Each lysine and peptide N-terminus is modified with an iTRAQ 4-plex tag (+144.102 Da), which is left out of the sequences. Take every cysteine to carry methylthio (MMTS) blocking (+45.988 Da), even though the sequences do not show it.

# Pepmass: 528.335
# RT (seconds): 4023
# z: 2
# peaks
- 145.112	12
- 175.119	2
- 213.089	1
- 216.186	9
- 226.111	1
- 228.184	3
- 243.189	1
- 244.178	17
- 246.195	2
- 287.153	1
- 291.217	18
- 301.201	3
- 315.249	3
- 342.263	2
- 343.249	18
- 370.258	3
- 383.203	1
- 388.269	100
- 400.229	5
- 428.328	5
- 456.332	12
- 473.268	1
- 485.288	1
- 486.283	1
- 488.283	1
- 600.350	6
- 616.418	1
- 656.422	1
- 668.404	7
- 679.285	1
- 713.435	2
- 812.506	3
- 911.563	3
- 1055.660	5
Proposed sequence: VVLPDPK (99%)
Calculated mass: 1054.6630 Da
Share of listed intensity explained: 84%
Bonds covered: 5 of 6
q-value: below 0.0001
Species: Acidithiobacillus ferrooxidans
Neutral mass: 1054.655 Da
Residues the ladder does not order: P4-D5
Fragment ions: 145.112 whole tag, 213.089 int(PD), 216.186 a1, 244.178 b1, 291.217 y1, 315.249 a2, 343.249 b2, 370.258 y2-H2O, 388.269 y2, 456.332 b3, 485.288 y3-H2O, 600.350 y4, 668.404 b5, 713.435 y5, 812.506 y6

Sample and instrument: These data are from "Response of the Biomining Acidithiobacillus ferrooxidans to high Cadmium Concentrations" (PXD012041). The biological material was derived from Acidithiobacillus ferrooxidans ATCC 53993. The proteins were cleaved with trypsin. Instrument = TripleTOF 5600.